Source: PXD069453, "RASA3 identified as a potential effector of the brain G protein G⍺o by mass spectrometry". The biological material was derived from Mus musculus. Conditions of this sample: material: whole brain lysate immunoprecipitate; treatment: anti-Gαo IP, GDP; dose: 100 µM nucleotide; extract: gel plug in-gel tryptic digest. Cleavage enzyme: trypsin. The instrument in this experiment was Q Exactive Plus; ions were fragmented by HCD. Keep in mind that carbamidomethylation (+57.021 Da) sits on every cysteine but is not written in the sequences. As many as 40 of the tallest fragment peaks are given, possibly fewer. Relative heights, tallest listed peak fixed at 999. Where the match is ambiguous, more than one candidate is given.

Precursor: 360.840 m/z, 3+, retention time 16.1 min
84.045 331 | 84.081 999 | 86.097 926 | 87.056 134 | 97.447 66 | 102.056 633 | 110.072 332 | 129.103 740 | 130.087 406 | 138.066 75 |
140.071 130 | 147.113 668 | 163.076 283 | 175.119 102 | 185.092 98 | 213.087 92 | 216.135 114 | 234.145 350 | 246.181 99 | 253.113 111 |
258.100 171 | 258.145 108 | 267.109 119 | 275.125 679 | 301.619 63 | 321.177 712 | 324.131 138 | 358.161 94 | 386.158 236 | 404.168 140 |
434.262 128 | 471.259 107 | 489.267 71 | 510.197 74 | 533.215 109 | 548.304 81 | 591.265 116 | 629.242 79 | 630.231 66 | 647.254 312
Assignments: 84.045 (E-H2O immonium); 84.081 (K-NH3 immonium); 86.097 (L/I immonium); 87.056 (N immonium); 102.056 (E immonium); 110.072 (H immonium); 129.103 (y1-H2O+); 130.087 (y1-NH3+); 138.066 (b2++); 147.113 (y1+); 216.135 (y2-H2O+); 234.145 (y2+); 267.109 (b4++); 275.125 (b2+); 321.177 (y3+); 324.131 (b5++); 386.158 (b3-H2O+); 404.168 (b3+); 434.262 (y4+); 510.197 (int(HEEN)); 533.215 (b4+); 548.304 (y5+); 629.242 (b5-H2O+); 630.231 (b5-NH3+); 647.254 (b5+)
Proposed sequence: HHEENISSK
Estimated confidence: 0.99
Not ruled out: -
Elemental formula: C44H69N15O17; Monoisotopic mass: 1079.4996 Da; Explained intensity: 83%; Cleavages seen: 7 of 8; Protein match: Spectrin alpha chain, non-erythrocytic 1 (Sptan1, P16546); Protein's organism: Mus musculus; Peptide ends: one end was not made by the enzyme; Order taken from the database: none